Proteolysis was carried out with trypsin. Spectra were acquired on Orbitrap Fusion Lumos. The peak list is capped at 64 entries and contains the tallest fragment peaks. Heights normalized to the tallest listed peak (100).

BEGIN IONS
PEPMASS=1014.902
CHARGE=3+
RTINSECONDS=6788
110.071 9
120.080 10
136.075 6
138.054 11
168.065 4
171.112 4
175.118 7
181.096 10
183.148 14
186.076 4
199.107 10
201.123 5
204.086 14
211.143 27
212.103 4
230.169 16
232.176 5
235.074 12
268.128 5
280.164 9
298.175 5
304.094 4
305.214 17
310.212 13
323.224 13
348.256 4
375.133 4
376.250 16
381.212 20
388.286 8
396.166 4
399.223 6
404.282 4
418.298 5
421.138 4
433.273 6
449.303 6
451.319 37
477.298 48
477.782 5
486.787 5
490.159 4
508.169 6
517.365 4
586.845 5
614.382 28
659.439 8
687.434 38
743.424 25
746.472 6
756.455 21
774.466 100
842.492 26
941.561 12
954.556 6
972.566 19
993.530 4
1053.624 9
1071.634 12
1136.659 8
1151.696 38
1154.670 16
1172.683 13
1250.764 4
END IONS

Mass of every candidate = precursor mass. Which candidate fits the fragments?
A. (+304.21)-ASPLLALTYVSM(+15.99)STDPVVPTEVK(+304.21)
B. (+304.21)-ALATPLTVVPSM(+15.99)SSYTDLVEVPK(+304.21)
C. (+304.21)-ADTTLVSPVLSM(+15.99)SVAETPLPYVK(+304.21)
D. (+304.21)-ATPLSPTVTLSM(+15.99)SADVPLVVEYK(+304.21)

The peptide is (+304.21)-ATPLSPTVTLSM(+15.99)SADVPLVVEYK(+304.21) (D). In terms of matched b and y ions, the counts are 2 for A, 2 for B, 2 for C and 14 for D.

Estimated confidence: very strong, 99%
Peak annotations:
136.075 immonium Y
171.112 int TP-CO
181.096 int TP-H2O
183.148 int PL-CO
199.107 int TP
201.123 int LS
211.143 int PL
235.074 int SM(+15.99)
280.164 int PLS-H2O
298.175 int PLS
305.214 cleaved tag
310.212 int VPL
348.256 a1
376.250 b1
399.223 int TPLS
421.138 int M(+15.99)SAD
449.303 a2
451.319 y1
477.298 b2
614.382 y2
659.439 a4
687.434 b4
743.424 y3
746.472 a5
756.455 b5-H2O
774.466 b5
842.492 y4
941.561 y5
954.556 b7-H2O
972.566 b7
1053.624 b8-H2O
1071.634 b8
1151.696 y7
1154.670 b9-H2O
1172.683 b9
1250.764 y8